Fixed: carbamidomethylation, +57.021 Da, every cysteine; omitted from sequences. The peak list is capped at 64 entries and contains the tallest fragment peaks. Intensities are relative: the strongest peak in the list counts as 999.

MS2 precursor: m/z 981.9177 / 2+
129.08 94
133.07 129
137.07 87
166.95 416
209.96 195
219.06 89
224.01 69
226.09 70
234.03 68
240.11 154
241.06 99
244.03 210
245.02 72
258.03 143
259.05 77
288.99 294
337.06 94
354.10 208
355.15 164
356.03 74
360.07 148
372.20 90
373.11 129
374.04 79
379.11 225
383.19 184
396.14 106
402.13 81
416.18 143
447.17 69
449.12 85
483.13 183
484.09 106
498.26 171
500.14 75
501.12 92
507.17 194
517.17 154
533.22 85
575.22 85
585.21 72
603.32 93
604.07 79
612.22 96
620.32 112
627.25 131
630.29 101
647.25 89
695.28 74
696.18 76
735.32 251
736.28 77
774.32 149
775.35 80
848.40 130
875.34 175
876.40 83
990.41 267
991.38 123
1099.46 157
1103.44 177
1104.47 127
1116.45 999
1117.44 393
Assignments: 383.19 y3, 498.26 y4, 627.25 y5, 774.32 y6, 875.34 y7, 990.41 y8, 1103.44 y9, 258.03 b2, 372.20 b3, 501.12 b4, 630.29 b5, 137.07 y1-H2O, 240.11 b2-H2O, 354.10 b3-H2O, 483.13 b4-H2O, 612.22 b5-H2O, 775.35 y6 isotope, 876.40 y7 isotope, 991.38 y8 isotope, 1104.47 y9 isotope
Likeliest peptide: EQNEETELDTFEDNNK[+8.0142]
ID confidence: very high
Mods: a heavy SILAC label on K16
Molecular formula: C73[13C]6H119N19[15N]2O37
Theoretical neutral mass: 1961.8218 Da
Precursor error: -0.5 ppm
Share of listed intensity explained: 30%
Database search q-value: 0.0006
Protein match: Pescadillo homolog (NOP7, P53261)
Organism: Saccharomyces cerevisiae

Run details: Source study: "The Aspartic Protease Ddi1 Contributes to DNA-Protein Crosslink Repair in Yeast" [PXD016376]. Taxonomy: Saccharomyces cerevisiae. Sample conditions: material: chromatin fraction. Cleavage enzyme: trypsin. Precursors were fragmented using HCD; instrument: Orbitrap Fusion. The fragment scans are low resolution (about ±0.5 m/z).